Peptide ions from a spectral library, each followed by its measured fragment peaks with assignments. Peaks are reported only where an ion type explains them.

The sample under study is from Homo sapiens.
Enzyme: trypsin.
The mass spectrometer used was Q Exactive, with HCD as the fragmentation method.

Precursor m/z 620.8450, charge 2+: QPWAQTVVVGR
(159.093, 29) = Imm-W
(175.121, 19) = y1
(208.110, 41) = b2-H2O
(232.142, 17) = y2
(314.187, 6) = y3-NH3
(331.214, 12) = y3
(395.172, 39) = b3-NH3
(430.283, 11) = y4
(529.351, 13) = y5
(611.843, 100) = precursor-H2O²⁺
(630.396, 46) = y6
(741.435, 9) = y7-NH3
(758.459, 32) = y7
(829.489, 35) = y8
(1015.574, 57) = y9
Confidence: confident

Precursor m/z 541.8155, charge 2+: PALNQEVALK
(84.045, 23) = Imm-E-H2O
(84.082, 53) = Imm-K-NH3
(86.097, 90) = Imm-L/I
(87.056, 7) = Imm-N
(101.072, 13) = Imm-Q
(102.056, 13) = Imm-E
(129.103, 50) = y1-H2O
(130.087, 32) = y1-NH3
(141.102, 98) = a2
(143.118, 6) = int. VA-CO
(147.113, 57) = y1
(157.134, 9) = int. AL-CO
(169.097, 100) = b2
(171.113, 3) = int. VA
(185.129, 8) = int. AL
(240.098, 8) = int. QE-H2O
(242.186, 3) = y2-H2O
(243.109, 22) = int. NQ
(258.109, 8) = int. QE
(260.197, 17) = y2
(282.182, 10) = b3
(331.234, 19) = y3
(339.168, 3) = int. QEV-H2O
(356.192, 8) = int. LNQ
(357.177, 7) = int. QEV
(372.149, 14) = int. NQE
(396.224, 8) = b4
(430.303, 11) = y4
(471.220, 3) = int. NQEV
(485.235, 3) = int. LNQE
(524.282, 9) = b5
(559.345, 6) = y5
(636.298, 3) = b6-NH3
(653.326, 13) = b6
(687.409, 6) = y6
(752.388, 6) = b7
(801.449, 12) = y7
(914.526, 8) = y8
(985.569, 7) = y9
Confidence: confident

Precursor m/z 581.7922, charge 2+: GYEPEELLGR
(84.045, 15) = Imm-E-H2O
(86.097, 35) = Imm-L/I
(102.056, 23) = Imm-E
(112.088, 3) = Imm-R-NH3
(136.076, 55) = Imm-Y
(158.092, 4) = y1-NH3
(175.119, 13) = y1
(193.097, 100) = a2
(199.108, 12) = int. EP-CO
(209.092, 5) = int. EP-H2O
(215.114, 2) = y2-NH3
(215.141, 2) = int. EL-CO
(221.092, 27) = b2
(227.103, 11) = int. EP
(232.141, 13) = y2
(241.082, 3) = int. EE-H2O
(243.133, 2) = int. EL
(259.093, 5) = int. EE
(328.198, 3) = y3-NH3
(338.136, 3) = int. EPE-H2O
(345.225, 10) = y3
(356.145, 11) = int. EPE
(372.177, 2) = int. EEL
(407.227, 11) = y7²⁺
(458.309, 12) = y4
(469.231, 5) = int. PEEL
(569.340, 2) = y5-H2O
(587.351, 15) = y5
(698.382, 3) = y6-H2O
(716.394, 14) = y6
(796.421, 2) = y7-NH3
(813.447, 39) = y7
(924.479, 3) = y8-H2O
(942.492, 4) = y8
Confidence: confident

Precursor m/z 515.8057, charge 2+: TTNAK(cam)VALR
(158.094, 20) = y1-NH3
(175.106, 25) = a2
(175.122, 47) = y1
(203.104, 20) = b2
(288.206, 18) = y2
(359.239, 30) = y3
(406.242, 17) = y7-NH3²⁺
(414.759, 24) = y7²⁺
(458.313, 47) = y4
(465.287, 22) = y8²⁺
(643.430, 47) = y5
(714.471, 49) = y6
(811.484, 24) = y7-NH3
(828.511, 100) = y7
Confidence: probable

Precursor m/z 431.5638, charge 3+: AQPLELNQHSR
(110.072, 21) = Imm-H
(175.121, 69) = y1
(183.078, 68) = b2-NH3
(200.105, 51) = b2
(340.191, 16) = int. PLE
(365.199, 16) = y9³⁺
(365.533, 21) = y9³⁺ M+1
(399.214, 66) = y3
(433.220, 23) = y7-H2O²⁺
(442.229, 21) = y7²⁺
(498.770, 18) = y8²⁺
(527.276, 20) = y4
(547.299, 47) = y9²⁺
(641.322, 30) = y5
(754.400, 58) = y6
(883.453, 100) = y7
(996.531, 50) = y8
Confidence: confident